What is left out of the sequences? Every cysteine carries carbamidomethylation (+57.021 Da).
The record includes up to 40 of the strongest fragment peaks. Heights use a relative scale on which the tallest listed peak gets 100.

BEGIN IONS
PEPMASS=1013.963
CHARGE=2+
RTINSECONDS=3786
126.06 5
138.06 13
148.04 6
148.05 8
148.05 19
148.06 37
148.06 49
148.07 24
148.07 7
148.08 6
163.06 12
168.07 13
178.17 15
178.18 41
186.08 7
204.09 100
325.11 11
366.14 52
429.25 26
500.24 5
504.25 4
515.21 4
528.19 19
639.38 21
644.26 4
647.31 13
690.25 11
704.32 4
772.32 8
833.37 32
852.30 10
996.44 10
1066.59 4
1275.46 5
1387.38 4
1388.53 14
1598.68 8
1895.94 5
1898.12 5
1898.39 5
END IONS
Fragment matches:
| m/z | ion |
|---|---|
| 429.25 | y4+ |
| 639.38 | y6+ +PI |
| 1066.59 | y10+ |
| 1275.46 | b11+ |
| 1388.53 | b12+ +L |
| 1598.68 | b14+ +PI |
First choice: EEDEEEEAENALPIPANK (possible)
Precursor neutral mass: 2025.911 Da

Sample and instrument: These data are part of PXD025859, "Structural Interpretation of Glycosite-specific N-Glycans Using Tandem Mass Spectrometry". The study develops StrucGP, an algorithm for interpreting site-specific N-glycan structures on intact glycopeptides from tandem mass spectra. Intact glycopeptides from mouse brain, Drosophila cells and a mixture of four standard glycoproteins were analysed, using different combinations of desalting and enrichment columns and exoglycosidase digestions (sialidase, fucosidase, hexosaminidase, galactosidase) to validate the structure assignments. Sample conditions: organism: Mus musculus; material: brain; treatment: fucosidase. The protein sample was treated with trypsin for digestion. MS instrument: Orbitrap Fusion Lumos | fragmentation: HCD.